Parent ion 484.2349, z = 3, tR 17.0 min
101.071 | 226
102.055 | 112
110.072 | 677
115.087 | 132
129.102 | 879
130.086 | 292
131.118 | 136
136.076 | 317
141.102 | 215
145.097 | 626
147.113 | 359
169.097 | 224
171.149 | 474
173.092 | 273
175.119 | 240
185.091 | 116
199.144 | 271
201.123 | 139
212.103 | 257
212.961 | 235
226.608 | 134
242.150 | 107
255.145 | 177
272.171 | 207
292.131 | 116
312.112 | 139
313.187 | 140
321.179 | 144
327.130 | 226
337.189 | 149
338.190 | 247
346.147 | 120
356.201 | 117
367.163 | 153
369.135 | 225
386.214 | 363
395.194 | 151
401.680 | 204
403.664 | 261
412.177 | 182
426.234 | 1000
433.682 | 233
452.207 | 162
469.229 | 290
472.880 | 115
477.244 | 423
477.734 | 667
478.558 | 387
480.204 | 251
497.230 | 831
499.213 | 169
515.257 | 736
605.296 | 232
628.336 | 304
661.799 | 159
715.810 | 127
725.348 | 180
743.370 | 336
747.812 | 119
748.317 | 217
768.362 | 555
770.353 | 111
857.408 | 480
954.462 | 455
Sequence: KGC[Propionamide]HPNDIENPR (confidence 0.99)
Elemental formula: C59H95N21O20S
Calculated mass: 1449.6783 Da
Precursor mass error: +3.1 ppm
Intensity explained: 46%
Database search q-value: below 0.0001
Protein match: Integrin beta-1 (ITGB1, P53712)
Location: 73-84
Protein's organism: Bos taurus
Labelled peaks:
imm E 102.055
imm H 110.072
b2-NH3 169.097
y1 175.119
int PN 212.103
y2-NH3 255.145
y2 272.171
int C[Propionamide]H 312.112
int PND 327.130
b6-NH3²⁺ 346.147
int GC[Propionamide]H 369.135
y3 386.214
b7-NH3²⁺ 403.664
b7²⁺ 412.177
a4 469.229
y8²⁺ 477.734
parent-NH3³⁺ 478.558
b4-NH3 480.204
b4 497.230
y4 515.257
y5 628.336
y11²⁺ 661.799
y6-H2O 725.348
y6 743.370
y7 857.408
y8 954.462

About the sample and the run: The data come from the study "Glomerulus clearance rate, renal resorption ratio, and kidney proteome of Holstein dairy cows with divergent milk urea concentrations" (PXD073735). Taxonomy: Bos taurus. Conditions of this sample: strain: German Holstein; material: kidney cortex and medulla; medium: total mixed ration, 15% crude protein. Protein cleavage by trypsin. Analysis was carried out on Q Exactive HF.